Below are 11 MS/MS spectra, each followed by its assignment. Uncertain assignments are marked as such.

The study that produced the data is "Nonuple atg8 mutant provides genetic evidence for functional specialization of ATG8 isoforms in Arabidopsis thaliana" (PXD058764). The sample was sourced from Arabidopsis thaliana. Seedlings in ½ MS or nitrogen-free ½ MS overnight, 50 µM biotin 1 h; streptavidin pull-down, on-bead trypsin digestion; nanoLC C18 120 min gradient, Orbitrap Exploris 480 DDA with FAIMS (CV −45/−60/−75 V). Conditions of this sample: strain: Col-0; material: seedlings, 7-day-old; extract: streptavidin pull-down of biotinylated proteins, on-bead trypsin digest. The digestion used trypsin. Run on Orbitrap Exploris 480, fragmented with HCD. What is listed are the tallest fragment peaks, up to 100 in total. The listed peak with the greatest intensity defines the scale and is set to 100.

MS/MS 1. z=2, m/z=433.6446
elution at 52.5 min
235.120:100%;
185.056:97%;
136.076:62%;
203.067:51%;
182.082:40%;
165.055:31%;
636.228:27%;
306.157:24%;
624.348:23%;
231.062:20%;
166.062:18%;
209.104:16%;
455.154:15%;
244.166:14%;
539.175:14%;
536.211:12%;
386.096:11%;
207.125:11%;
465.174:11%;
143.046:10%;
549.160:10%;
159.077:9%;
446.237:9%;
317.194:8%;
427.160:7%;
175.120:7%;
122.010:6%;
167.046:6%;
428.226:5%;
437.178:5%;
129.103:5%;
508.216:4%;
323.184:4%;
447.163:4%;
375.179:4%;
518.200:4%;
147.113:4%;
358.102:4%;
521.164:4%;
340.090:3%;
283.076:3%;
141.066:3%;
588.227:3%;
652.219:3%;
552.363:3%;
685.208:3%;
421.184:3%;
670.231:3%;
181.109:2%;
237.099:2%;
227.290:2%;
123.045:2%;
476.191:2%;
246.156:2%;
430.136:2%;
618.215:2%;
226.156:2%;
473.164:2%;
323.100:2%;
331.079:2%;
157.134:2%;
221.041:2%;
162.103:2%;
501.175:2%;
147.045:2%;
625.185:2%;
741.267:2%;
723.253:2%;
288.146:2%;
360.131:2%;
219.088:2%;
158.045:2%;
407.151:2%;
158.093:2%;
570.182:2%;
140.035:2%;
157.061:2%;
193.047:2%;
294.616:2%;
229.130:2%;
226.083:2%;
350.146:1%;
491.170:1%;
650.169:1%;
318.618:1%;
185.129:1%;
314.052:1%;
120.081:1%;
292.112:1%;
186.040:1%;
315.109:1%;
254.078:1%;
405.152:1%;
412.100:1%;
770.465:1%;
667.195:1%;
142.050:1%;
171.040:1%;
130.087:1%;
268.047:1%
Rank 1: DDPHAC(mmts)Y
Certainty: 95%
Peak annotations: 136.076 is imm(Y) | 182.082 is y1 | 203.067 is a2 | 231.062 is b2 | 306.157 is internal-PHA | 318.618 is y5(2+) | 331.079 is y2 | 350.146 is internal-DPH | 358.102 is internal-HAC(mmts) | 421.184 is internal-DPHA | 437.178 is a4 | 447.163 is b4-H2O | 455.154 is internal-PHAC(mmts) | 465.174 is b4 | 508.216 is a5 | 518.200 is b5-H2O | 521.164 is y4-H2O | 536.211 is b5 | 539.175 is y4 | 636.228 is y5 | 667.195 is b6-H2O | 685.208 is b6

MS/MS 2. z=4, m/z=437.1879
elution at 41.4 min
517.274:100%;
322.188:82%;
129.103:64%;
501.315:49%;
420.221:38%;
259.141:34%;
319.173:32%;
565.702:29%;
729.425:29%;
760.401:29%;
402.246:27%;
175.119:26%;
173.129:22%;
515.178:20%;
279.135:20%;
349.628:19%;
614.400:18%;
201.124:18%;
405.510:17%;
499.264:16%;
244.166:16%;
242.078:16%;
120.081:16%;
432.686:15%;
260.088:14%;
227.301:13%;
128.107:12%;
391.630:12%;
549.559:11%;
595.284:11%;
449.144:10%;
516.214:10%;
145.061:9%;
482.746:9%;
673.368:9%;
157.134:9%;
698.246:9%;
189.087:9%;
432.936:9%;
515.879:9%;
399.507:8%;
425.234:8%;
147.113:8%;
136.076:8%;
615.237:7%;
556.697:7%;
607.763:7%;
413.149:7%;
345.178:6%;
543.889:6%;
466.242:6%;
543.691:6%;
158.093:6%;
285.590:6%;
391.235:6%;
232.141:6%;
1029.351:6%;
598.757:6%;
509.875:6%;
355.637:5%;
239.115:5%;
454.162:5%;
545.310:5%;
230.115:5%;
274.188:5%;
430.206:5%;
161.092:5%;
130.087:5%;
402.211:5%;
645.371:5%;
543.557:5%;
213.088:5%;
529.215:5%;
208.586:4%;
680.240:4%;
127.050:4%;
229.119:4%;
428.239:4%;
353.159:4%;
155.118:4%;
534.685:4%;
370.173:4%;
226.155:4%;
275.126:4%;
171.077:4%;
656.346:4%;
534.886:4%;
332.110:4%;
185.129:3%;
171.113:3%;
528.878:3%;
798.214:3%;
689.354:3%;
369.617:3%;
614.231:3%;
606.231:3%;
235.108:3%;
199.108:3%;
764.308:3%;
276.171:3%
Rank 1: VTSEDPDDGFKPTSGR with a calcium ion in place of two protons (+37.947 Da); the site is not settled
Certainty: 90%
Peak annotations: 120.081 is imm(F) | 158.093 is y1-NH3 | 173.129 is a2 | 175.119 is y1 | 201.124 is b2 | 232.141 is y2 | 259.141 is y5(2+) | 319.173 is y3 | 332.110 is internal-SED | 402.211 is y4-H2O | 405.510 is y11(3+) | 420.221 is y4 | 425.234 is y8(2+) | 432.686 is prec-H2O(4+) | 432.936 is prec-NH3(4+) | 482.746 is y9(2+) | 499.264 is y5-H2O | 515.879 is y14(3+) | 516.214 is y14(3+)+i | 517.274 is y5 | 549.559 is y15(3+) | 598.757 is y11-H2O(2+) | 606.231 is b11-H2O(2+) | 607.763 is y11(2+) | 615.237 is b11(2+) | 645.371 is y6 | 698.246 is internal-PD(ca)DGFK | 764.308 is y14-H2O(2+)

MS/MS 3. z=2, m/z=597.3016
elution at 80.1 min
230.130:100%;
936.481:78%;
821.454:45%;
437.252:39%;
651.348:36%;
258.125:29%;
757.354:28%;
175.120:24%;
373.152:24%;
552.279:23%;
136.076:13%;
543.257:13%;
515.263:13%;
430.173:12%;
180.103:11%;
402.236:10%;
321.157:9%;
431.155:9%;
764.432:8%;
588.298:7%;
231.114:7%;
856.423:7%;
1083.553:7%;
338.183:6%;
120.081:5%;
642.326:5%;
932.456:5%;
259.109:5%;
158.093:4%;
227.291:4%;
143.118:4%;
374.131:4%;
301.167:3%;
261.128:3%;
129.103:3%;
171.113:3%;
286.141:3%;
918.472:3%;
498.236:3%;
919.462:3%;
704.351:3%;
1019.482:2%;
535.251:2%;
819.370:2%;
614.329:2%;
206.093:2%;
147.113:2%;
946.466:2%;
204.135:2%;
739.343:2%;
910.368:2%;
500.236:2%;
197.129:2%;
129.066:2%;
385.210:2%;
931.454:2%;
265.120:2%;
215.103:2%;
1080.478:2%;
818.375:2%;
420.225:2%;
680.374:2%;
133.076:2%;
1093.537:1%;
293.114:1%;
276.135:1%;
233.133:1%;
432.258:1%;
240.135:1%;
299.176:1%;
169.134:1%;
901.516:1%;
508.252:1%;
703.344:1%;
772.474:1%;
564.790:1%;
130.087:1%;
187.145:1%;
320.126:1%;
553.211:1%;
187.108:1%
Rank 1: QFD(-h2o)GLVDVYR
Certainty: 25%
Peak annotations: 120.081 is imm(F) | 136.076 is imm(Y) | 143.118 is internal-GL-CO | 158.093 is y1-NH3 | 171.113 is internal-GL | 175.120 is y1 | 187.108 is internal-VD-CO | 215.103 is internal-VD | 258.125 is b2-H2O | 259.109 is b2-NH3 | 276.135 is b2 | 321.157 is y2-NH3 | 338.183 is y2 | 373.152 is b3 | 385.210 is internal-GLVD | 420.225 is y3-NH3 | 430.173 is b4 | 437.252 is y3 | 515.263 is a5 | 535.251 is y4-NH3 | 543.257 is b5 | 552.279 is y4 | 588.298 is prec-H2O(2+) | 614.329 is a6 | 642.326 is b6 | 651.348 is y5 | 739.343 is b7-H2O | 757.354 is b7 | 764.432 is y6 | 821.454 is y7 | 856.423 is b8 | 918.472 is y8 | 1019.482 is b9

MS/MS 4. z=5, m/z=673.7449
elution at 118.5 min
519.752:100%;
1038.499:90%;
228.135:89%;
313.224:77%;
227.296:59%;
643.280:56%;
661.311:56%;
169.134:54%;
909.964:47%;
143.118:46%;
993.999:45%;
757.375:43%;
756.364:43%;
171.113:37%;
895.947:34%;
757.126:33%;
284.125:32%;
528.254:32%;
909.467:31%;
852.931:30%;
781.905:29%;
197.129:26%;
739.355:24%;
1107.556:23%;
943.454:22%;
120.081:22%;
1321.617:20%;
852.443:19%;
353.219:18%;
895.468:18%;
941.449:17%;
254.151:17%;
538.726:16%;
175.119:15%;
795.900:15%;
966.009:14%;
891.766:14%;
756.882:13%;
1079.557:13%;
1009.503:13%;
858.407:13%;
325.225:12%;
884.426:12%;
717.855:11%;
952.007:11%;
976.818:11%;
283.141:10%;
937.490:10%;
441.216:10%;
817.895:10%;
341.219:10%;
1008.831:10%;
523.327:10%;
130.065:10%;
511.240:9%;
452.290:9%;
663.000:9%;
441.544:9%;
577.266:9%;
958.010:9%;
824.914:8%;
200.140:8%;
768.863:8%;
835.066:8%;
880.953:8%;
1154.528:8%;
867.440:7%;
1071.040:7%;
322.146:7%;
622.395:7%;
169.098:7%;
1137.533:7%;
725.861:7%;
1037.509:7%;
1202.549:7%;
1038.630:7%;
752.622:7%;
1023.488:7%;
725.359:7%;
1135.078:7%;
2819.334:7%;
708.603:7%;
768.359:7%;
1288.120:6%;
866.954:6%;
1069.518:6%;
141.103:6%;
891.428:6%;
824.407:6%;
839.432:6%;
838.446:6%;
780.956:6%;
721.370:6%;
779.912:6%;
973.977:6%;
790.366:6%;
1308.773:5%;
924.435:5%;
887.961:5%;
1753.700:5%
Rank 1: LGGIPVGVVAVETQTVMQIIPADPGQLDSHER, carrying a potassium ion in place of a proton (+37.956 Da) at an undetermined site
Certainty: 90%
Peak annotations: 143.118 is a2 | 171.113 is b2 | 175.119 is y1 | 200.140 is a3 | 228.135 is b3 | 254.151 is internal-PVG | 283.141 is internal-PGQ | 284.125 is internal-PAD | 313.224 is a4 | 322.146 is y5(2+) | 341.219 is b4 | 353.219 is internal-PVGV | 441.216 is y3 | 452.290 is internal-QIIP | 511.240 is y9-NH3(2+) | 519.752 is y9(2+) | 523.327 is internal-PVGVVA | 528.254 is y4 | 577.266 is y10(2+) | 643.280 is y5 | 661.311 is y12(2+) | 717.855 is y13(2+) | 756.364 is y6 | 858.407 is y23(3+) | 884.426 is y7 | 891.428 is y24(3+) | 891.766 is y24(3+)+i | 941.449 is y8 | 943.454 is y26(3+) | 1008.831 is y28(3+) | 1038.499 is y9 | 1321.617 is y12

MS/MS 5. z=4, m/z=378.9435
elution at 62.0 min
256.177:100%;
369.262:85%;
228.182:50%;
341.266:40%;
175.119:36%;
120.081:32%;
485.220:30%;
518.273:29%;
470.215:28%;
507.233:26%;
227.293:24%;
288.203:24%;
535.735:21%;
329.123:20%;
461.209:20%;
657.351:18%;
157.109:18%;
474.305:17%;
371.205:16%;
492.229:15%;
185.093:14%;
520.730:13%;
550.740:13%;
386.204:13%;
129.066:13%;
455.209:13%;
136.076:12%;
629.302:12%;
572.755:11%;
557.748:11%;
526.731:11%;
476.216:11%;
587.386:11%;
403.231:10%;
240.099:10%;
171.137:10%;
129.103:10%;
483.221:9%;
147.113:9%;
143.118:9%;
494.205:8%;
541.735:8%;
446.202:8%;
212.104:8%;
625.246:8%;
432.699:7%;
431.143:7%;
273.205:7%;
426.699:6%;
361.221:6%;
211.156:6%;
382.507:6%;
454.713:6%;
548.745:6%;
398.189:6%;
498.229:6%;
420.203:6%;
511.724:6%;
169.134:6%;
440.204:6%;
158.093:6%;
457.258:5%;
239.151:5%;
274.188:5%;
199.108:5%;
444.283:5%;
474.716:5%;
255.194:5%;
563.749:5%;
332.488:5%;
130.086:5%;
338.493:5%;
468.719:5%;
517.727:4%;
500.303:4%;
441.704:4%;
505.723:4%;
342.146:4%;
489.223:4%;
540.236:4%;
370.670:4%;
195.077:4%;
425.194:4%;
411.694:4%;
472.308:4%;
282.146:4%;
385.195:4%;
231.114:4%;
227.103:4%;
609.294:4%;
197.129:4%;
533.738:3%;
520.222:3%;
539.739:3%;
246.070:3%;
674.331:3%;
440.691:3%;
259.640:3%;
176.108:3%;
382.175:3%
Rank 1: RVIMSSPLSTDLR, carrying a calcium ion in place of two protons (+37.947 Da) at an undetermined site
Certainty: 90%
Peak annotations: 120.081 is b2-NH3(2+) | 157.109 is y1-H2O | 158.093 is y1-NH3 | 175.119 is y1 | 185.093 is internal-SP | 228.182 is a2 | 239.151 is b2-NH3 | 256.177 is b2 | 288.203 is y2 | 341.266 is a3 | 369.262 is b3 | 420.203 is y7(2+) | 454.713 is y8-H2O(2+) | 455.209 is y8-NH3(2+) | 472.308 is a4 | 498.229 is y9-H2O(2+) | 500.303 is b4 | 507.233 is y9(2+) | 563.749 is y10-H2O(2+) | 572.755 is y10(2+) | 629.302 is y11(2+)

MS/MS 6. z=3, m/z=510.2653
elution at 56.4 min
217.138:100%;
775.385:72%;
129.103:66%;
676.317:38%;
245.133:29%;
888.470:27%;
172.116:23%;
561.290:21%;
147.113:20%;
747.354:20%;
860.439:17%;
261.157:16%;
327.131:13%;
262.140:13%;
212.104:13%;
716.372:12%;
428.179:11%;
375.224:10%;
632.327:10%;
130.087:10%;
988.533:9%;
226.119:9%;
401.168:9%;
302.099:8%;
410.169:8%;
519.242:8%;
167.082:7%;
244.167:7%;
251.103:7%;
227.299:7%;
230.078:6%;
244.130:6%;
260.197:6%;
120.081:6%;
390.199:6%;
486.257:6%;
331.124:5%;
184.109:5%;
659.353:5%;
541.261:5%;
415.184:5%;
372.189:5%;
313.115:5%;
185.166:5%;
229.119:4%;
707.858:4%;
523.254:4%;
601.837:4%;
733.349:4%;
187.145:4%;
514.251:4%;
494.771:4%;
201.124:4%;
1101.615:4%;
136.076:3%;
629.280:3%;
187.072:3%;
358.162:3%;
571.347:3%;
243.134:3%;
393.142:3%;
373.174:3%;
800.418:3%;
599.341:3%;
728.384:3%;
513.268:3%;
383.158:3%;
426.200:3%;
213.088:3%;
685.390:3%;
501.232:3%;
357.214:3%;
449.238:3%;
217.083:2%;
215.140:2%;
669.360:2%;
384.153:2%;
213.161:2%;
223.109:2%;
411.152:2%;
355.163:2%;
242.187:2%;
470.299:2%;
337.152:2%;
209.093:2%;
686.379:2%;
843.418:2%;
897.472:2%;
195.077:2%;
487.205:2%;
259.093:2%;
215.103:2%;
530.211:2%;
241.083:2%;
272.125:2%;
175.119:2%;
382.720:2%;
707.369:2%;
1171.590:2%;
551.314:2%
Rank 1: PNDTIKLDLEENK
Certainty: 99%
Peak annotations: 129.103 is y1-H2O | 130.087 is y1-NH3 | 147.113 is y1 | 184.109 is a2 | 195.077 is b2-NH3 | 212.104 is b2 | 244.130 is y2-NH3 | 261.157 is y2 | 313.115 is internal-NDT-H2O | 327.131 is b3 | 331.124 is internal-NDT | 357.214 is internal-KLD | 358.162 is internal-DLE | 372.189 is y3-H2O | 373.174 is y3-NH3 | 382.720 is b7-H2O(2+) | 390.199 is y3 | 410.169 is b4-H2O | 411.152 is b4-NH3 | 428.179 is b4 | 449.238 is b8(2+) | 470.299 is internal-IKLD | 486.257 is y8-NH3(2+) | 487.205 is internal-DLEE | 494.771 is y8(2+) | 501.232 is y4-H2O | 513.268 is a5 | 519.242 is y4 | 523.254 is b5-H2O | 541.261 is b5 | 551.314 is y9(2+) | 601.837 is y10(2+) | 632.327 is y5 | 659.353 is y11(2+) | 669.360 is b6 | 707.369 is y12-H2O(2+) | 707.858 is y12-NH3(2+) | 716.372 is y12(2+) | 747.354 is y6 | 843.418 is y7-NH3 | 860.439 is y7 | 897.472 is b8 | 988.533 is y8 | 1101.615 is y9

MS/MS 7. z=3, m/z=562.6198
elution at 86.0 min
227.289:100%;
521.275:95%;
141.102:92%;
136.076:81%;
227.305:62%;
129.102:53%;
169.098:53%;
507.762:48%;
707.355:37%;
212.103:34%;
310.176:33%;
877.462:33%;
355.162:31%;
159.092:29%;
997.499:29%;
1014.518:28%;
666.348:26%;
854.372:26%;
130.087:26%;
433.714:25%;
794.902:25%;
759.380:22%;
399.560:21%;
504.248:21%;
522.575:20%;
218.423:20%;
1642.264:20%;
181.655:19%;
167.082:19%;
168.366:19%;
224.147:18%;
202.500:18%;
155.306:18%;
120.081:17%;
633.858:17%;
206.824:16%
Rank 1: PAADFGIHGLWPNYK
Certainty: 99%
Peak annotations: 120.081 is imm(F) | 129.102 is y1-H2O | 130.087 is y1-NH3 | 136.076 is imm(Y) | 141.102 is a2 | 159.092 is imm(W) | 169.098 is b2 | 212.103 is internal-PN | 310.176 is y2 | 355.162 is b4 | 433.714 is b9(2+) | 504.248 is y4-NH3 | 507.762 is y8(2+) | 521.275 is y4 | 666.348 is y11(2+) | 707.355 is y5 | 759.380 is y13(2+) | 794.902 is y14(2+) | 877.462 is y7 | 997.499 is y8-NH3 | 1014.518 is y8

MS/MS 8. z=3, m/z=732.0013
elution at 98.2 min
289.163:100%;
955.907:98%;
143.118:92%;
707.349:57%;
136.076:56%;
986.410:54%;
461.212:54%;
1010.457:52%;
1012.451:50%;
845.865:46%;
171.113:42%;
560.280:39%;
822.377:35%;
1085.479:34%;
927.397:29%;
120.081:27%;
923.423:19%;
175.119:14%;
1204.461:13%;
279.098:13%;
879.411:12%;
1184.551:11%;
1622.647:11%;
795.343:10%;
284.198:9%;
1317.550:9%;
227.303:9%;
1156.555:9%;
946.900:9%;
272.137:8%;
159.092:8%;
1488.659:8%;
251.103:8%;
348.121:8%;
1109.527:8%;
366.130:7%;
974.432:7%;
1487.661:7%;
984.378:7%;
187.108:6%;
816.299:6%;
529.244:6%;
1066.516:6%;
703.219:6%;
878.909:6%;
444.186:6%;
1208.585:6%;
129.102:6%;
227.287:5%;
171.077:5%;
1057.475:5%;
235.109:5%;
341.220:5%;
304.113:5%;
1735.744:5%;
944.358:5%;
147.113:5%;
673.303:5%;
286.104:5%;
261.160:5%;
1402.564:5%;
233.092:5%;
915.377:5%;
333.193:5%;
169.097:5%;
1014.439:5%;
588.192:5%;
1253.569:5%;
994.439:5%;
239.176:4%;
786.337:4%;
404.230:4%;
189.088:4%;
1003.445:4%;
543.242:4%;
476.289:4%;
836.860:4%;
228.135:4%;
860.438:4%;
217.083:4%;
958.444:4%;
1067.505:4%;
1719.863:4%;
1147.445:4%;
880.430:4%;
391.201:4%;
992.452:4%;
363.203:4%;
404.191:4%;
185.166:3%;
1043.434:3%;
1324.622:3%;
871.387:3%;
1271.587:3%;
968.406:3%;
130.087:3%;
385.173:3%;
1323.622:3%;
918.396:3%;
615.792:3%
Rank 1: GILGYTEDDVVSTDFVGDNR with a sodium ion in place of a proton (+21.982 Da); the site is not settled
Certainty: 90%
Peak annotations: 120.081 is imm(F) | 136.076 is imm(Y) | 143.118 is a2 | 169.097 is internal-VS-H2O | 171.077 is internal-ST-H2O | 171.113 is b2 | 175.119 is y1 | 187.108 is internal-VS | 189.088 is internal-ST | 217.083 is internal-TD | 272.137 is y2-NH3 | 284.198 is b3 | 286.104 is internal-STD-H2O | 289.163 is y2 | 304.113 is internal-STD | 341.220 is b4 | 404.191 is y3 | 444.186 is y4-NH3 | 461.212 is y4 | 560.280 is y5 | 707.349 is y6 | 786.337 is y14-H2O(2+) | 795.343 is y14(2+) | 822.377 is y7 | 836.860 is y15-H2O(2+) | 845.865 is y15(2+) | 871.387 is b8 | 918.396 is y16-H2O(2+) | 923.423 is y8 | 927.397 is y16(2+) | 946.900 is y17-H2O(2+) | 955.907 is y17(2+) | 968.406 is b9-H2O | 986.410 is b9 | 992.452 is y9-H2O | 1003.445 is y18-H2O(2+) | 1010.457 is y9 | 1012.451 is y18(2+) | 1085.479 is b10 | 1109.527 is y10 | 1156.555 is a11 | 1184.551 is b11 | 1208.585 is y11 | 1253.569 is b12-H2O | 1271.587 is b12 | 1323.622 is y12 | 1324.622 is y12+i | 1487.661 is b14 | 1488.659 is b14+i

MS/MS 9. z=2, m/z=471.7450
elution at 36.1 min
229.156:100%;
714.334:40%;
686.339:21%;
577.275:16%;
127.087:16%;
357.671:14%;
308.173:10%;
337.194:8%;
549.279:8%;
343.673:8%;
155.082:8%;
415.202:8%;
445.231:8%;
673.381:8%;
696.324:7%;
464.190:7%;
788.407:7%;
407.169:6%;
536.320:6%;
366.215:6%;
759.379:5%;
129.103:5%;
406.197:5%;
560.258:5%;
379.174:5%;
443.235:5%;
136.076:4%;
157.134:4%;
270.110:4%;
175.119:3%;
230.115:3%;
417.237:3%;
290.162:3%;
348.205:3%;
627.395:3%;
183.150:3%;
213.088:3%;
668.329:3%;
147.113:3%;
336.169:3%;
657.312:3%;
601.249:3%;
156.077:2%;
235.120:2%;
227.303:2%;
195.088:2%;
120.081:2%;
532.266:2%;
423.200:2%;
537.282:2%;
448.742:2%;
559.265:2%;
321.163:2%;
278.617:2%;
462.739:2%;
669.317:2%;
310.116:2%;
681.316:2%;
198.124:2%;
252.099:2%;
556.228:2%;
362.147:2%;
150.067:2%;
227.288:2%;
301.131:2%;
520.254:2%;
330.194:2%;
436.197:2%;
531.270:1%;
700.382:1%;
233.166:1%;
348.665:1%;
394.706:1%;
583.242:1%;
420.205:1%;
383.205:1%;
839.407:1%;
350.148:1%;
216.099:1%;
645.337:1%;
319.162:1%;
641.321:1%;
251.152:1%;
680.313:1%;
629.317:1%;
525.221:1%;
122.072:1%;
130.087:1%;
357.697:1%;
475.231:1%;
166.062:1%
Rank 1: GPDHGIHPL
Certainty: 99%
Peak annotations: 127.087 is a2 | 155.082 is b2 | 195.088 is internal-HG | 213.088 is internal-PD | 229.156 is y2 | 235.120 is internal-HP | 251.152 is internal-IH | 252.099 is b3-H2O | 270.110 is b3 | 308.173 is internal-HGI | 310.116 is internal-DHG | 337.194 is y6(2+) | 348.205 is y3-H2O | 348.665 is b7-H2O(2+) | 350.148 is internal-PDH | 357.671 is b7(2+) | 366.215 is y3 | 379.174 is a4 | 394.706 is y7(2+) | 406.197 is b8(2+) | 407.169 is b4 | 423.200 is internal-DHGI | 436.197 is a5 | 443.235 is y8(2+) | 445.231 is internal-HGIH | 462.739 is prec-H2O(2+) | 464.190 is b5 | 520.254 is internal-PDHGI | 536.320 is y5 | 549.279 is a6 | 559.265 is b6-H2O | 577.275 is b6 | 657.312 is internal-PDHGIH | 673.381 is y6 | 686.339 is a7 | 696.324 is b7-H2O | 714.334 is b7 | 788.407 is y7

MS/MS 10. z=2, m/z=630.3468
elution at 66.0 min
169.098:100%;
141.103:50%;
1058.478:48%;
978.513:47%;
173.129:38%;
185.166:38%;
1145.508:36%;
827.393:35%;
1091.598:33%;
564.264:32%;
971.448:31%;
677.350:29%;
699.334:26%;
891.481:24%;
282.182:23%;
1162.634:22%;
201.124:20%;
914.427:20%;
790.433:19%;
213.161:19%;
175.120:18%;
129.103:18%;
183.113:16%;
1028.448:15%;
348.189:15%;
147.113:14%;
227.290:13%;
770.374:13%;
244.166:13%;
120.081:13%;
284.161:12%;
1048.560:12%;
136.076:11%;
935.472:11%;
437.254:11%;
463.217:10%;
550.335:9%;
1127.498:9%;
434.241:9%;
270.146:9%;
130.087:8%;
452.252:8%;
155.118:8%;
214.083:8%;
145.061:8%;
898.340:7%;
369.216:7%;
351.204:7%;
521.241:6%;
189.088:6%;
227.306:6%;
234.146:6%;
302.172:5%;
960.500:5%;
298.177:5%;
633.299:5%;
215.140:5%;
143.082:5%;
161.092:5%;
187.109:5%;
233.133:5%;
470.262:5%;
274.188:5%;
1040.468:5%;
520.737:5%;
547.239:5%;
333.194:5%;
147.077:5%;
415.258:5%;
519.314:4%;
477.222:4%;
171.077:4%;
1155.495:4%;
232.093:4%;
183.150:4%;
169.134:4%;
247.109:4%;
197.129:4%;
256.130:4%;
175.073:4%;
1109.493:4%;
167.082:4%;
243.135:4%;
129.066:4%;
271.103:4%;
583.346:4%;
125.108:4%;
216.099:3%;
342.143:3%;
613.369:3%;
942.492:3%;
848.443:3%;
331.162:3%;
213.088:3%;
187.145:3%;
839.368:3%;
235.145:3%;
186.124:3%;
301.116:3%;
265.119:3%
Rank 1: PALSTIITDNSK
Certainty: 99%
Peak annotations: 129.103 is y1-H2O | 130.087 is y1-NH3 | 141.103 is a2 | 147.113 is y1 | 169.098 is b2 | 234.146 is y2 | 282.182 is b3 | 284.161 is internal-LST-H2O | 302.172 is internal-LST | 331.162 is y3-NH3 | 348.189 is y3 | 351.204 is b4-H2O | 369.216 is b4 | 415.258 is internal-LSTI | 452.252 is b5-H2O | 463.217 is y4 | 470.262 is b5 | 547.239 is y5-NH3 | 564.264 is y5 | 583.346 is b6 | 677.350 is y6 | 790.433 is y7 | 891.481 is y8 | 960.500 is y9-H2O | 978.513 is y9 | 1091.598 is y10 | 1162.634 is y11

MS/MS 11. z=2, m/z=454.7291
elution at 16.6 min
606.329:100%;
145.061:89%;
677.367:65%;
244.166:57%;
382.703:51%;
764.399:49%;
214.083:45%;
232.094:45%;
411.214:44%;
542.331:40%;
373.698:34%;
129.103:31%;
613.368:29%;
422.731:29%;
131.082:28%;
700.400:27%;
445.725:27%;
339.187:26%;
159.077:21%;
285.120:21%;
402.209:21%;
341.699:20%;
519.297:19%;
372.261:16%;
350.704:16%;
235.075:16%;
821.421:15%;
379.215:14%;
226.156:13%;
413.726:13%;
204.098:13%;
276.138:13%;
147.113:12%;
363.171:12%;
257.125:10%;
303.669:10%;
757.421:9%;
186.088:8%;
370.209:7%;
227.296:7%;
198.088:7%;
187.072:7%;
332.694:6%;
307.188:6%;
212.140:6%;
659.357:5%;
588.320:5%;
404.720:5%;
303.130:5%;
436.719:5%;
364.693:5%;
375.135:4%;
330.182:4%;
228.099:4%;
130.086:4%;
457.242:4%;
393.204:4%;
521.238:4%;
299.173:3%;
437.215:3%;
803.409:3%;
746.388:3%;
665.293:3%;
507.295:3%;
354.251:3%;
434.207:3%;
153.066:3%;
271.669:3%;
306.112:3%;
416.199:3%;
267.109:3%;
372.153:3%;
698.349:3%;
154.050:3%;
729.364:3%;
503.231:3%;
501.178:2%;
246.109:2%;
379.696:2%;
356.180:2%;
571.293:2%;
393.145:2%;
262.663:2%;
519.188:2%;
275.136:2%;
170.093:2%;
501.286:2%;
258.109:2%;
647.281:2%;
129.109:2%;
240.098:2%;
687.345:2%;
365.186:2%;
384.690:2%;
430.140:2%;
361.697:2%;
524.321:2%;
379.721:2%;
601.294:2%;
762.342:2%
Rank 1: SGSASM(ox)KPK
Certainty: 99%
Peak annotations: 129.103 is y1-H2O | 130.086 is y1-NH3 | 131.082 is internal-SA-CO | 145.061 is b2 | 147.113 is y1 | 159.077 is internal-SA | 204.098 is a3 | 214.083 is b3-H2O | 226.156 is y2-H2O | 228.099 is internal-SAS-H2O | 232.094 is b3 | 235.075 is internal-SM(ox) | 244.166 is y2 | 246.109 is internal-SAS | 271.669 is y5-CH4SO(2+) | 275.136 is a4 | 276.138 is internal-M(ox)K | 285.120 is b4-H2O | 303.130 is b4 | 303.669 is y5(2+) | 306.112 is internal-ASM(ox) | 307.188 is y6-CH4SO(2+) | 330.182 is y6-H2O(2+) | 339.187 is y6(2+) | 350.704 is y7-CH4SO(2+) | 354.251 is y3-H2O | 363.171 is internal-SM(ox)K | 372.153 is b5-H2O | 372.261 is y3 | 373.698 is y7-H2O(2+) | 379.215 is y8-CH4SO(2+) | 382.703 is y7(2+) | 393.145 is internal-SASM(ox) | 402.209 is y8-H2O(2+) | 411.214 is y8(2+) | 422.731 is prec-CH4SO(2+) | 434.207 is internal-ASM(ox)K | 445.725 is prec-H2O(2+) | 501.286 is y4-H2O | 519.188 is b6-H2O | 519.297 is y4 | 542.331 is y5-CH4SO | 588.320 is y5-H2O | 601.294 is b7-CH4SO | 606.329 is y5 | 613.368 is y6-CH4SO | 647.281 is b7-H2O | 659.357 is y6-H2O | 665.293 is b7 | 677.367 is y6 | 698.349 is b8-CH4SO | 700.400 is y7-CH4SO | 746.388 is y7-H2O | 757.421 is y8-CH4SO | 762.342 is b8 | 764.399 is y7 | 803.409 is y8-H2O | 821.421 is y8